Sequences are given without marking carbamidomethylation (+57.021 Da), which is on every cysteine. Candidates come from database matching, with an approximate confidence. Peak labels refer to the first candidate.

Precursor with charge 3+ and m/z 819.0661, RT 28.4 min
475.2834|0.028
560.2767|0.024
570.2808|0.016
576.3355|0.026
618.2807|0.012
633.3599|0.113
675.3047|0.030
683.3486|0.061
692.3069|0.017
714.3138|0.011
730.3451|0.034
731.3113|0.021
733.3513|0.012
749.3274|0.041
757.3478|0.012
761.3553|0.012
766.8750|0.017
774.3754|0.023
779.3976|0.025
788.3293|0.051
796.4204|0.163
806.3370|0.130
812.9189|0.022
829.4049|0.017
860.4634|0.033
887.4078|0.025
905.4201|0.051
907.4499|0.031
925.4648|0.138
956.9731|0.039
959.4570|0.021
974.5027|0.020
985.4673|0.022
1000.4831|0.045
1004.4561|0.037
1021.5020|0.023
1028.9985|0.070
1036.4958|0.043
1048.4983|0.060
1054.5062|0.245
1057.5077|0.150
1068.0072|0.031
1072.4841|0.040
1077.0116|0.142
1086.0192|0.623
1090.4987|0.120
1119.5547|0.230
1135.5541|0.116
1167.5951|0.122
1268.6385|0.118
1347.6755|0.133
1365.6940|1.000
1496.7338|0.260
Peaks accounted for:
y4: 475.2834
y5: 576.3355
y6: 633.3599
y7: 796.4204
y8: 925.4648
y9: 1054.5062
y10: 1167.5951
y11: 1268.6385
y12: 1365.6940
y12++: 683.3486
y13: 1496.7338
y14++: 812.9189
y17++: 956.9731
y18++: 1000.4831
y19++: 1028.9985
y20++: 1057.5077
y21++: 1086.0192
y22++: 1135.5541
b11: 959.4570
b12: 1090.4987
y7-NH3: 779.3976
y8-H2O: 907.4499
y9-H2O: 1036.4958
y12-H2O: 1347.6755
y20-H2O++: 1048.4983
y21-H2O++: 1077.0116
b12-H2O: 1072.4841
b16-NH3++: 757.3478
int. PTLEE: 570.2808
Suggested sequence: ANVGGGSSSNKMPTLEEYGTNLTK (near certain, 99%)
Modifications: none | Molecular formula: C102H167N29O39S | Theoretical neutral mass: 2454.1697 Da | Precursor mass error: +2.8 ppm | Intensity explained: 81% | Cleavages seen: 17 of 23 | Neutral mass: 2454.176 Da | Specificity: one end was not made by the enzyme | Stretches of unproven order: A1-N2, S8-N10, N21-K24

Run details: The sample was sourced from Arabidopsis thaliana. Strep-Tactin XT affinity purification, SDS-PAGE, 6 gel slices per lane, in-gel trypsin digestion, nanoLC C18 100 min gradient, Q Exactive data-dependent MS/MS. Recorded for this sample: material: rosette leaf, StrepTactin affinity eluate. Protease used: trypsin. Instrument | Q Exactive.